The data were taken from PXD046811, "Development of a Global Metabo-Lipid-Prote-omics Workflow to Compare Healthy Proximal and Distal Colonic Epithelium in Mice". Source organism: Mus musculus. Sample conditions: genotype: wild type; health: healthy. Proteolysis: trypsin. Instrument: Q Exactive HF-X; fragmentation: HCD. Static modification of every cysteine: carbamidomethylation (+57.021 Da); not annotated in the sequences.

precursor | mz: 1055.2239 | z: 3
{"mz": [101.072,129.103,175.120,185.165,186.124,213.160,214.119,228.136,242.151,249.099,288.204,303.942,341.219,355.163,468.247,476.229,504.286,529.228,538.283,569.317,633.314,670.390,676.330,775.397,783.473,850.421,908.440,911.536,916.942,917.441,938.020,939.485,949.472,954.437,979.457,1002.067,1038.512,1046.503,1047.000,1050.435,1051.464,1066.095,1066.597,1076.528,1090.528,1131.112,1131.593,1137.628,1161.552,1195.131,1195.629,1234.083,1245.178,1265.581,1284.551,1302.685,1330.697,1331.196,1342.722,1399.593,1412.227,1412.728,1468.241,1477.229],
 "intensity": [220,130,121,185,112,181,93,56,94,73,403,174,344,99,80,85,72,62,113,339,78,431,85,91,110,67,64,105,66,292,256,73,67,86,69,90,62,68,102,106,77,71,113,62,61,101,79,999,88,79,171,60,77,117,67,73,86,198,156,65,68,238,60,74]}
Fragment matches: 175.120 (y1); 288.204 (y2); 670.390 (y6); 783.473 (y7); 911.536 (y8); 1137.628 (y10); 569.317 (y10++); 938.020 (y17++); 1002.067 (y18++); 1066.095 (y20++); 1195.131 (y22++); 1330.697 (y25++); 1412.227 (y26++); 213.160 (b2); 341.219 (b3); 504.286 (b4); 676.330 (b6); 775.397 (b7); 1161.552 (b11); 185.165 (a2); 242.151 (internal LQ); 355.163 (internal PEQ); 468.247 (internal LPEQ); 101.072 (imm. Q); 1066.597 (y20++ iso1); 1195.629 (y22++ iso1); 1331.196 (y25++ iso1)
ID: VLQYGDVEEGAKPPTLESLPEQLPVADIR
Assignment confidence: 99%
Molecular formula: C141H227N35O47
Mass error: +1.6 ppm
Intensity explained: 60%
Bond coverage: 14 of 28
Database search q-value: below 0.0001
Protein: Engulfment and cell motility protein 3 (Elmo3, Q8BYZ7)
Protein positions: 572-600
Measured neutral mass: 3162.650 Da
Residues whose order the peaks leave open: V1-L2, G5-D6, G10-A11, P13-L19, P20-E21, P24-D27